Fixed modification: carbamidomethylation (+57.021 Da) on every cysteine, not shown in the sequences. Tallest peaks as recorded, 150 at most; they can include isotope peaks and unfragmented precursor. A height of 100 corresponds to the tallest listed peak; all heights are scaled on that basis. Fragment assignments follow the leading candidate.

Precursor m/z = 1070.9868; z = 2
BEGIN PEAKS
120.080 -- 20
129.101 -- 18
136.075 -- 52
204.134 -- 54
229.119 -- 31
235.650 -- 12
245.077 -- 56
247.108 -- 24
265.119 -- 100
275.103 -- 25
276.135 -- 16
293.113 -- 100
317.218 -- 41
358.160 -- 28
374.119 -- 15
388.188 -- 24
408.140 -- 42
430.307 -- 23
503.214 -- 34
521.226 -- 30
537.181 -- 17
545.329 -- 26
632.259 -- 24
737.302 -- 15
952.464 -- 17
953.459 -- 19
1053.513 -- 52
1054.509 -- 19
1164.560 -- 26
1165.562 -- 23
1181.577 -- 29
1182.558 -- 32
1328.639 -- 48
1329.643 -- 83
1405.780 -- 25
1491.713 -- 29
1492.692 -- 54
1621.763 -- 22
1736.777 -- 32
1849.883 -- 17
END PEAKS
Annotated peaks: y2 +GK at 204.134; y3 +I at 317.218; y4 +I at 430.307; y5 +D at 545.329; y8 +DYE at 952.464; y9 +T at 1053.513; y10 +Q at 1181.577; y11 +F at 1328.639; y12 +Y at 1491.713; b2 +EY at 293.113; b4 +LD at 521.226; y1-H2O at 129.101; b2-H2O at 275.103; b3-H2O at 388.188; b4-H2O at 503.214; b5-H2O at 632.259; a2 at 265.119; int(LD) at 229.119; int(DE) at 245.077; int(FQ) at 276.135; int(LDE) at 358.160; int(DEY) at 408.140; imm F at 120.080; imm Y at 136.075; y8 M+1 at 953.459; y9 M+1 at 1054.509
Peptide call: EYLDEYFQTDYEDIIGK
Probability correct: 99%
Theoretical neutral mass: 2139.9524 Da
Error: +3.1 ppm
Share of listed intensity explained: 71%
Bonds covered: 11 of 16
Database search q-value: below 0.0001
Source protein: Zinc finger, zz type domain-containing protein (TGME49_219150, S8EQV9)
Species: Toxoplasma gondii
Precursor neutral mass: 2139.959 Da
Order taken from the database: E1-Y2, L3-D4, D10-E12, G16-K17

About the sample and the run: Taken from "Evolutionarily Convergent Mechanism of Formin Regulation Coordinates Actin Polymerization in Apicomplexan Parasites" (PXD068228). Species: Toxoplasma gondii ME49. Experimental condition: strain: ME49; extract: in-gel tryptic digest. Peptides were generated by digestion with trypsin. Run on Orbitrap Eclipse.